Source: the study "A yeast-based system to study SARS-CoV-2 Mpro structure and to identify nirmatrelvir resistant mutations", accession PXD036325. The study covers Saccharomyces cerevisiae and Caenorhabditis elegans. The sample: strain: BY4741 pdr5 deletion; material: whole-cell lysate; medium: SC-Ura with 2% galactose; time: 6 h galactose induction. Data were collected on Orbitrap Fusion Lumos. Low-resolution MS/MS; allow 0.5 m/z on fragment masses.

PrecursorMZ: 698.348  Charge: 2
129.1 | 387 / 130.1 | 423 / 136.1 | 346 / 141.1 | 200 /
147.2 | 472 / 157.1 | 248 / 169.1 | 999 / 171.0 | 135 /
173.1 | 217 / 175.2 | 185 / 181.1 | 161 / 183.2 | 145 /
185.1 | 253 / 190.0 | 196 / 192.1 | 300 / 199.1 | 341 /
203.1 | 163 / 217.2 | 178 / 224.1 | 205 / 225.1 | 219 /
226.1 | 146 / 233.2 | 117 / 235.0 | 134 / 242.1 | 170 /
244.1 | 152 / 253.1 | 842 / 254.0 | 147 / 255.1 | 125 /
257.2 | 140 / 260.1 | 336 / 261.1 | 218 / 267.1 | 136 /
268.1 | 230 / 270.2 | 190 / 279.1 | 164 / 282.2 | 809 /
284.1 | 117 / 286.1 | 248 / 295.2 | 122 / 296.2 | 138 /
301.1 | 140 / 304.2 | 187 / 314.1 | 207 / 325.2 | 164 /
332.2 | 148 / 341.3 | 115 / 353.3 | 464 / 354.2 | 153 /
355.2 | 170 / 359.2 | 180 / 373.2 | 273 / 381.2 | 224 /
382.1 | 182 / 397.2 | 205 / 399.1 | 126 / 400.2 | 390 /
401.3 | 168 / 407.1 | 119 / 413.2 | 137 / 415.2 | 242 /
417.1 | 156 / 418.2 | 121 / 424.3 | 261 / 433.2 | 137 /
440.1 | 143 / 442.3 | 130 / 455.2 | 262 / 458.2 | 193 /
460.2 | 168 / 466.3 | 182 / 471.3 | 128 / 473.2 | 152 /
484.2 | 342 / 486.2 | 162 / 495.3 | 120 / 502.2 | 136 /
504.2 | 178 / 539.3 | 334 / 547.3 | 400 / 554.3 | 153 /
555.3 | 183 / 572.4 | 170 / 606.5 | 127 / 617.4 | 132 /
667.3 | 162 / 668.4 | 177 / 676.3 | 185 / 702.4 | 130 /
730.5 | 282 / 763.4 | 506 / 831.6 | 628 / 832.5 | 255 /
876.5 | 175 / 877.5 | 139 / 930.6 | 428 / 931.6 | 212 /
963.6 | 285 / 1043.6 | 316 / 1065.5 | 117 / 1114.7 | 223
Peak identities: {"147.2": "y1+ +K", "260.1": "y2+ +L", "373.2": "y3+ +L", "460.2": "y4+ +S", "547.3": "y5+ +S", "676.3": "y6+ +E", "763.4": "y7+ +S", "876.5": "y8+ +L", "963.6": "y9+ +S", "130.1": "b1+ +[Acetyl]-S", "217.2": "b2+ +S", "332.2": "b3+ +D", "433.2": "b4+ +T", "129.1": "y1-H2O+", "442.3": "y4-H2O+", "199.1": "b2-H2O+", "314.1": "b3-H2O+", "415.2": "b4-H2O+", "502.2": "b5-H2O+", "304.2": "a3+"}
Sequence: [Acetyl]-SSDTSLSESSLLK (confidence 0.99)
Monoisotopic mass: 1394.6777 Da
Share of listed intensity explained: 23%
Bonds covered: 12 of 12